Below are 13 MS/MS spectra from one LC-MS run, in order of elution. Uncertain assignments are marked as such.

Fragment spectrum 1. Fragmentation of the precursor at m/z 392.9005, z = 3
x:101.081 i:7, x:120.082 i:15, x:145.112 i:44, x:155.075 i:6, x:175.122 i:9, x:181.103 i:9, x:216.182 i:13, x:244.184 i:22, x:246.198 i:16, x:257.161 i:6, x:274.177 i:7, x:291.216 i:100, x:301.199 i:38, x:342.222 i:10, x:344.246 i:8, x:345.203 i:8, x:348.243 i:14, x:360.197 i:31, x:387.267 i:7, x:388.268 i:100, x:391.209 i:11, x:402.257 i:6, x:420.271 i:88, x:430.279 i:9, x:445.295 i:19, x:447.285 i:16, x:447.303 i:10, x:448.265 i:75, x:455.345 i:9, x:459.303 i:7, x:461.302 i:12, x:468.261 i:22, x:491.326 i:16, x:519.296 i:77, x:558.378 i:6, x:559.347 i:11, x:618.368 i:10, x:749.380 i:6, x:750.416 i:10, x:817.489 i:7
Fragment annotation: 120.082 [imm F]; 216.182 [a1+]; 291.216 [y1+]; 301.199 [b2+]; 388.268 [y2+]; 420.271 [a3+]; 448.265 [b3+]; 519.296 [b4+]; 618.368 [b5+]
Leading candidate: [iTRAQ4plex]-VGFAVGNPK[iTRAQ4plex]
Probability correct: 99%
Bond coverage: 6 of 8 | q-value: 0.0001 | Observed mass: 1175.680 Da

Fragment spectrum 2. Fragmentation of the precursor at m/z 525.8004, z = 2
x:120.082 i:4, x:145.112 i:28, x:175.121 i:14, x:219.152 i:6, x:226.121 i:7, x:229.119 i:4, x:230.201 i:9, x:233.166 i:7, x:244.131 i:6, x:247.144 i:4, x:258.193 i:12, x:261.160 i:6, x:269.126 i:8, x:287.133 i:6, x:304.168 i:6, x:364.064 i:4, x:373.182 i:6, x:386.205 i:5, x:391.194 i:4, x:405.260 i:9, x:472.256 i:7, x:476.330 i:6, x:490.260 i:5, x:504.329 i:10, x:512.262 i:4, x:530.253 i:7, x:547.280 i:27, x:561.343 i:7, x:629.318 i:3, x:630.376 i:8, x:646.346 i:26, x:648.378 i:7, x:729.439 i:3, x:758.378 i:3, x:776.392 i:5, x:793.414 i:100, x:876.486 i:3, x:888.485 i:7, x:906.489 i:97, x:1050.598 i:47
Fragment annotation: 120.082 [imm F]; 175.121 [y1+]; 229.119 [internal VE]; 230.201 [a1+]; 247.144 [internal FV]; 258.193 [b1+]; 287.133 [y2-NH3+]; 304.168 [y2+]; 386.205 [y3-NH3+]; 391.194 [internal FVGS]; 405.260 [b2+]; 472.256 [y4-H2O+]; 476.330 [a3+]; 490.260 [y4+]; 504.329 [b3+]; 530.253 [y5-NH3+]; 547.280 [y5+]; 561.343 [b4+]; 629.318 [y6-NH3+]; 630.376 [b5-H2O+]; 646.346 [y6+]; 648.378 [b5+]; 729.439 [b6-H2O+]; 776.392 [y7-NH3+]; 793.414 [y7+]; 876.486 [b7+]; 1050.598 [precursor+]
Leading candidate: [iTRAQ4plex]-IFVGSVER
Probability correct: 99%
Bond coverage: 7 of 7 | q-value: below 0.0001 | Observed mass: 1049.586 Da

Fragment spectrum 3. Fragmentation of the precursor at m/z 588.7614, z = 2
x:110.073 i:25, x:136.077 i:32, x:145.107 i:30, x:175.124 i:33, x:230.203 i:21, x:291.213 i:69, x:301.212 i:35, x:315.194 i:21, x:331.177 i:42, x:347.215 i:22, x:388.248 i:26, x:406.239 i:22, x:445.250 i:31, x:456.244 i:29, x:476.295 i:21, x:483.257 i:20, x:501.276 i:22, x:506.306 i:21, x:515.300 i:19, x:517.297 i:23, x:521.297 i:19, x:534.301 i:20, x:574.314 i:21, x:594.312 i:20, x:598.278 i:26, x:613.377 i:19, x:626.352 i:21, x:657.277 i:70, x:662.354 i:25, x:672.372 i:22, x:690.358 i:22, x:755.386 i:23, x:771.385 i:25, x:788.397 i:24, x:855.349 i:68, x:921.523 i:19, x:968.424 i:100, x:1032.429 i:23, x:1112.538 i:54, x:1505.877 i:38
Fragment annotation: 136.077 [imm Y]; 657.277 [y5+]; 690.358 [b5+]; 855.349 [y7-CH4SO+]
Leading candidate: [iTRAQ4plex]-LM[Oxidation]DLGC[Methylthio]YR
Probability correct: 90%
Bond coverage: 2 of 7 | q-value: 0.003 | Observed mass: 1175.508 Da

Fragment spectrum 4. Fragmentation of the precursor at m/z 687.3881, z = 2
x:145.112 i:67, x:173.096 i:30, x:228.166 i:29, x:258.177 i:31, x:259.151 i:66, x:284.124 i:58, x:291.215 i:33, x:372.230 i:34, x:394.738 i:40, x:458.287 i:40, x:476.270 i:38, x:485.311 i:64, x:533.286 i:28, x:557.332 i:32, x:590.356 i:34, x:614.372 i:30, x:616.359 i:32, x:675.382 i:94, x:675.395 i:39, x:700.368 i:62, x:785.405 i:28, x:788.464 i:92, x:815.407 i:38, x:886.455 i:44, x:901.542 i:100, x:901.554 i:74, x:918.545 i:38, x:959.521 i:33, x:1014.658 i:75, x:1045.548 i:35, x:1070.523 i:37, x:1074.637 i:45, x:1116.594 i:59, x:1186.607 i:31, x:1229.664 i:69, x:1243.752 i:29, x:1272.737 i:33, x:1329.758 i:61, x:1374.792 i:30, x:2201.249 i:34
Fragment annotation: 1045.548 [y9+]; 1116.594 [y10+]
Leading candidate: [iTRAQ4plex]-LASEVALELER
Probability correct: 60%
Alternatives: [iTRAQ4plex]-ITDSLGLVNAAR 5%
Observed mass: 1372.762 Da

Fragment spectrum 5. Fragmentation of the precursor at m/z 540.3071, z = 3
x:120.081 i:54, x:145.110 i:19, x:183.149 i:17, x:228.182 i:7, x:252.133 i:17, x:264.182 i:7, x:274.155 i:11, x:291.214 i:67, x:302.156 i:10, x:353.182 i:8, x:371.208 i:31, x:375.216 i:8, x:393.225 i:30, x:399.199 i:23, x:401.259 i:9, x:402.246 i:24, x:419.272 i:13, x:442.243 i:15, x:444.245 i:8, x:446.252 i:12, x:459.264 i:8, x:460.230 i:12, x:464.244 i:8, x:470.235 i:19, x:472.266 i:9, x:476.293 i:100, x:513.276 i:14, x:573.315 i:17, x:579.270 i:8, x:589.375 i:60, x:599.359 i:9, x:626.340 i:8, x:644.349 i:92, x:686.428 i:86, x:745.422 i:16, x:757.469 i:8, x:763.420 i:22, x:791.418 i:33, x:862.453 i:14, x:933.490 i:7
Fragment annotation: 120.081 [imm F]; 145.110 [tag ion]; 252.133 [internal PPG]; 264.182 [a1+]; 291.214 [y1+]; 353.182 [internal TPPG]; 375.216 [b2-H2O+]; 393.225 [b2+]; 399.199 [internal PPGF]; 401.259 [y2-H2O+]; 402.246 [y2-NH3+]; 419.272 [y2+]; 459.264 [y3-NH3+]; 470.235 [internal PPGFA]; 472.266 [b3-H2O+]; 476.293 [y3+]; 589.375 [y4+]; 626.340 [b5-H2O+]; 644.349 [b5+]; 686.428 [y5+]; 757.469 [y6+]; 763.420 [a6+]; 791.418 [b6+]; 862.453 [b7+]; 933.490 [b8+]
Leading candidate: [iTRAQ4plex]-FTPPGFAAPLGQK[iTRAQ4plex]
Probability correct: 99%
Bond coverage: 9 of 12 | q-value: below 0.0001 | Observed mass: 1617.899 Da

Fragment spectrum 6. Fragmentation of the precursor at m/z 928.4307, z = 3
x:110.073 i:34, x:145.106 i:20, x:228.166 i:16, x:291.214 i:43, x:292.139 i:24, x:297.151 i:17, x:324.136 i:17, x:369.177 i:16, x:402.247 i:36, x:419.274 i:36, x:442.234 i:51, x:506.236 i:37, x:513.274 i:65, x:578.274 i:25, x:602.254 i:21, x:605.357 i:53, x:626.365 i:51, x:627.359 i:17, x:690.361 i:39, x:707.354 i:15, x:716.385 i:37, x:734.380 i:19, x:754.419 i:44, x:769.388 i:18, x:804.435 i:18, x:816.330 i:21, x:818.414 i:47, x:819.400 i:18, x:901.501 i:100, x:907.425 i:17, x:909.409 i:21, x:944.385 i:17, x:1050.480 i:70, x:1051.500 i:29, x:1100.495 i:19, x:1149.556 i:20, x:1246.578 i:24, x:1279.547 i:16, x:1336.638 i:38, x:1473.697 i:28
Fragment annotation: 110.073 [imm H]; 291.214 [y1+]; 292.139 [b1+]; 402.247 [y2-NH3+]; 419.274 [y2+]; 506.236 [b3+]; 513.274 [b4-CH4SO+]; 605.357 [y3+]; 690.361 [b5+]; 716.385 [y4-NH3+]; 754.419 [b6-CH4SO+]; 804.435 [y5+]; 818.414 [b6+]; 901.501 [y6+]; 909.409 [y14++]; 1050.480 [y7+]; 1149.556 [y8+]
Leading candidate: [iTRAQ4plex]-M[Oxidation]VDALQFSEEHGEVC[Methylthio]PAQWQK[iTRAQ4plex] at M+1
Probability correct: 90%
Bond coverage: 12 of 20 | Observed mass: 2782.270 Da (M+1 peak)

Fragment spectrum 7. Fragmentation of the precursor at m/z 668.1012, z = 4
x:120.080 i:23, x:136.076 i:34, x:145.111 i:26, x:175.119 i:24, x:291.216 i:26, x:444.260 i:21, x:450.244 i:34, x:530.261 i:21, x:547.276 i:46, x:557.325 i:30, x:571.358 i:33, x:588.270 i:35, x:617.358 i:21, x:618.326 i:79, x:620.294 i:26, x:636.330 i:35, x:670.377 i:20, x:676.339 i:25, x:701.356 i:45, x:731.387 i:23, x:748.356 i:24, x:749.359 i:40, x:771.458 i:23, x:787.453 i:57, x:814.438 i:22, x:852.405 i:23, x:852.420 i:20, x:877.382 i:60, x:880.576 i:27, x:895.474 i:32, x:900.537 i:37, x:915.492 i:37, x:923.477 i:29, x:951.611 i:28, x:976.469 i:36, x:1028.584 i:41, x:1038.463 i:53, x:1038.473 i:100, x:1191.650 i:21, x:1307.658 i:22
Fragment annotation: 136.076 [imm Y]; 175.119 [y1+]; 530.261 [b3-NH3+]; 547.276 [b3+]; 617.358 [y5+]; 618.326 [b4+]; 787.453 [y7+]; 852.420 [b6+]; 900.537 [y8+]; 1028.584 [y9+]; 1038.473 [b8+]; 1191.650 [y10+]
Leading candidate: [iTRAQ4plex]-RMDAYAADPQSQYQLGIELLSR
Probability correct: 90%
Bond coverage: 10 of 21 | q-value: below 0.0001 | Observed mass: 2668.376 Da

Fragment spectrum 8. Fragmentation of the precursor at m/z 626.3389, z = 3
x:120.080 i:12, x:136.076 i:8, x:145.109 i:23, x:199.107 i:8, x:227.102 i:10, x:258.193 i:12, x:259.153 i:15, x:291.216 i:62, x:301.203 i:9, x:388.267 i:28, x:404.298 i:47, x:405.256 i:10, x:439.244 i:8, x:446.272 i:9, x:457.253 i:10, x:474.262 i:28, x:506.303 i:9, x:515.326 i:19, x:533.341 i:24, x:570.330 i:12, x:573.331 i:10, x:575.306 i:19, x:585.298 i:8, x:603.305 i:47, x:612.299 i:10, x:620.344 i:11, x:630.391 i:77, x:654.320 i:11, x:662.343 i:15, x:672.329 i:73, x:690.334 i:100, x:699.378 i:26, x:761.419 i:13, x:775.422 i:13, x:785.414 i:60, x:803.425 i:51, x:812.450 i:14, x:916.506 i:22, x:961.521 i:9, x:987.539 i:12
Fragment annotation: 145.109 [tag ion]; 199.107 [internal PE-CO]; 227.102 [internal PE]; 258.193 [b1+]; 291.216 [y1+]; 404.298 [y2+]; 446.272 [a3+]; 474.262 [b3+]; 515.326 [y3-H2O+]; 533.341 [y3+]; 585.298 [b4-H2O+]; 603.305 [b4+]; 620.344 [precursor-H2O+++]; 630.391 [y4+]; 662.343 [a5+]; 672.329 [b5-H2O+]; 690.334 [b5+]; 785.414 [b6-H2O+]; 803.425 [b6+]; 916.506 [b7+]; 961.521 [y7+]; 987.539 [b8+]
Leading candidate: [iTRAQ4plex]-LSEESILAEMPEIK[iTRAQ4plex]
Probability correct: 99%
Bond coverage: 11 of 13 | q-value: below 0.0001 | Observed mass: 1875.995 Da

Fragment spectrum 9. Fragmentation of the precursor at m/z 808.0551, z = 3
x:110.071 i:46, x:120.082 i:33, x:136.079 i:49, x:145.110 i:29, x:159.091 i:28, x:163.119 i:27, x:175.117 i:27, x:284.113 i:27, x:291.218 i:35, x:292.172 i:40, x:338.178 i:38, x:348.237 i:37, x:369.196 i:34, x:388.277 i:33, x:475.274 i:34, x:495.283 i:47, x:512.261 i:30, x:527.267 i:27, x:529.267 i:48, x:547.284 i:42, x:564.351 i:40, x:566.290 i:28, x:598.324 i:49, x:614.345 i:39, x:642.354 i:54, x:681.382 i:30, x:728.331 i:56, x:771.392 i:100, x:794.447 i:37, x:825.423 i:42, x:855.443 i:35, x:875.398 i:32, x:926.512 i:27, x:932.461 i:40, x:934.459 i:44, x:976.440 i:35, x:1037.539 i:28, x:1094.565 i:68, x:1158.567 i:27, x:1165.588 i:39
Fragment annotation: 120.082 [imm F]; 175.117 [y1+]; 338.178 [y2+]; 529.267 [b4+]; 598.324 [y4+]; 642.354 [b5+]; 728.331 [y5-NH3+]; 771.392 [b6+]; 794.447 [y6-CH4SO+]; 934.459 [b7+]; 1158.567 [y9+]; 1165.588 [y10-CH4SO+]
Leading candidate: [iTRAQ4plex]-TPEGLEYTGTAGNELM[Oxidation]FIYR
Probability correct: 90%
Bond coverage: 8 of 19 | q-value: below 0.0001 | Observed mass: 2421.143 Da

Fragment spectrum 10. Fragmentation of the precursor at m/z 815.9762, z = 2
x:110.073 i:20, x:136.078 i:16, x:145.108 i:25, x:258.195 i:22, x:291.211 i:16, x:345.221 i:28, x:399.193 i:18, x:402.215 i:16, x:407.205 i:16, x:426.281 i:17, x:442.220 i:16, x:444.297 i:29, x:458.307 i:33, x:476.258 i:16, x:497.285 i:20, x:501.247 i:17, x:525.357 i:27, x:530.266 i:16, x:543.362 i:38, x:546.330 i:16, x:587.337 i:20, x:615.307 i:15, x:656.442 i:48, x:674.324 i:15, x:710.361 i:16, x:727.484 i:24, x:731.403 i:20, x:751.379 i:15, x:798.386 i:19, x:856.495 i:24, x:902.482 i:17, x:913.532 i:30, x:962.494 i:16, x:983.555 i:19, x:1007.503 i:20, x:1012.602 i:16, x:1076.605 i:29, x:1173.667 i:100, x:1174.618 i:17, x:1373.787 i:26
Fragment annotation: 258.195 [b1+]; 345.221 [b2+]; 458.307 [b3+]; 587.337 [y11++]; 1076.605 [y10+]; 1173.667 [y11+]; 1373.787 [y13+]
Leading candidate: [iTRAQ4plex]-ISLPPFTLIGATTR
Probability correct: 90%
Bond coverage: 4 of 13 | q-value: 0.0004 | Observed mass: 1629.938 Da

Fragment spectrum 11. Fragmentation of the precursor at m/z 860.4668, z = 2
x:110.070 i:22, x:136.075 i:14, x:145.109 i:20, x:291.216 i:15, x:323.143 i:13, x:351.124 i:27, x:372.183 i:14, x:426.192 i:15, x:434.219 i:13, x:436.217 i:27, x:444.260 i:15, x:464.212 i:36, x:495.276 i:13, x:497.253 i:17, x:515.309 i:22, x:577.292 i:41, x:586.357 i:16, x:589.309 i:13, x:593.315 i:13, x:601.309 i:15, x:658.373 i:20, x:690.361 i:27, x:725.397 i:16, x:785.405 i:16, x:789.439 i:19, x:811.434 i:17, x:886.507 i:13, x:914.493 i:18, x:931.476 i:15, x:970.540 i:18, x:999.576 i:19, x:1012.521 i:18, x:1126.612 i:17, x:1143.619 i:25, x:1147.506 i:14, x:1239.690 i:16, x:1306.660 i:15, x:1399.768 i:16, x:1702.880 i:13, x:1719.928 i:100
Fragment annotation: 145.109 [tag ion]; 351.124 [b2+]; 436.217 [a3+]; 464.212 [b3+]; 577.292 [b4+]; 789.439 [b6+]; 914.493 [y7-NH3+]; 1399.768 [b11-NH3+]
Leading candidate: [iTRAQ4plex]-GC[Methylthio]LILVFNPLRER
Probability correct: 90%
Bond coverage: 4 of 12 | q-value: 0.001 | Observed mass: 1718.919 Da

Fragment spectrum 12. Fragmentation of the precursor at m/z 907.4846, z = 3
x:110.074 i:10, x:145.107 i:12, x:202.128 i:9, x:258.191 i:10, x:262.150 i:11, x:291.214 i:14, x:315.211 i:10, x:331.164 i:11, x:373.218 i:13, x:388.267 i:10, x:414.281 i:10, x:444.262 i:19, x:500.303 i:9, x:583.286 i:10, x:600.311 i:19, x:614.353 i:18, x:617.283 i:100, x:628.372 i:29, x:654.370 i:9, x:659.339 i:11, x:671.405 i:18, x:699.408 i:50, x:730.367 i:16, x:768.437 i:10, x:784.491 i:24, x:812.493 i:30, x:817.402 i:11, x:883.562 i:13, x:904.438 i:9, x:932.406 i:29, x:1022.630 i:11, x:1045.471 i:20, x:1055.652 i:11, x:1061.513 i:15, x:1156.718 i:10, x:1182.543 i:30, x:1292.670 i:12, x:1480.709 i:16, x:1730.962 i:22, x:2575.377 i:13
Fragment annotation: 110.074 [imm H]; 145.107 [tag ion]; 258.191 [b1+]; 262.150 [y2+]; 617.283 [y5+]; 628.372 [b4+]; 699.408 [b5+]; 812.493 [b6+]; 1022.630 [b8+]; 1045.471 [y9+]; 1182.543 [y10+]; 1480.709 [y14+]
Leading candidate: [iTRAQ4plex]-ILQEAIPLFAGAGIHLAEDPEESR
Probability correct: 90%
Bond coverage: 10 of 23 | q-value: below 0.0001 | Observed mass: 2719.432 Da

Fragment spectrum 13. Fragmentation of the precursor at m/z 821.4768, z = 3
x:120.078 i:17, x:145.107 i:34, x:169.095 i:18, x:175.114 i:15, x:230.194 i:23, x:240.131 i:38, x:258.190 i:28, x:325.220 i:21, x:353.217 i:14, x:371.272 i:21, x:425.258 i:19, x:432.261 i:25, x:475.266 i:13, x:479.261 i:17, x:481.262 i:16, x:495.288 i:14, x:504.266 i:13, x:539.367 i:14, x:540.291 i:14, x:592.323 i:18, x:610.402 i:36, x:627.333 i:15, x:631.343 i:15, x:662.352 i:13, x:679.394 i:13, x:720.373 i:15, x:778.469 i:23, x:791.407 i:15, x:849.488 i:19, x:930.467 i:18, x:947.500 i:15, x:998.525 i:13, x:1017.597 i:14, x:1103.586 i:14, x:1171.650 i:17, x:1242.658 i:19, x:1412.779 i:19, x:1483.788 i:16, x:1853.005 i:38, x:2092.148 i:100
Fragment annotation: 145.107 [tag ion]; 169.095 [internal PA]; 230.194 [a1+]; 240.131 [internal PAA]; 258.190 [b1+]; 353.217 [internal LPAA]; 371.272 [b2+]; 432.261 [y3+]; 479.261 [internal PAAPAA]; 539.367 [b4+]; 610.402 [b5+]; 930.467 [y8-NH3+]; 947.500 [y8+]; 1242.658 [y11-NH3+]; 1483.788 [y14-NH3+]; 1853.005 [y18+]; 2092.148 [y21+]
Leading candidate: [iTRAQ4plex]-LLPAAPAALAGIALQGIETDTRR
Probability correct: 90%
Bond coverage: 6 of 22 | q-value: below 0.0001 | Observed mass: 2461.409 Da

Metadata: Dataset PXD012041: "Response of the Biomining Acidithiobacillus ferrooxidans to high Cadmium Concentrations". The sample under study is from Acidithiobacillus ferrooxidans ATCC 53993. Sample details: strain: ATCC 53993; material: cells; itraq mix: control (114), adapted to 100 mM CdSO4 (115), 60 min shock in 75 mM CdSO4 (116). The sample was digested using trypsin. Data acquired on TripleTOF 5600.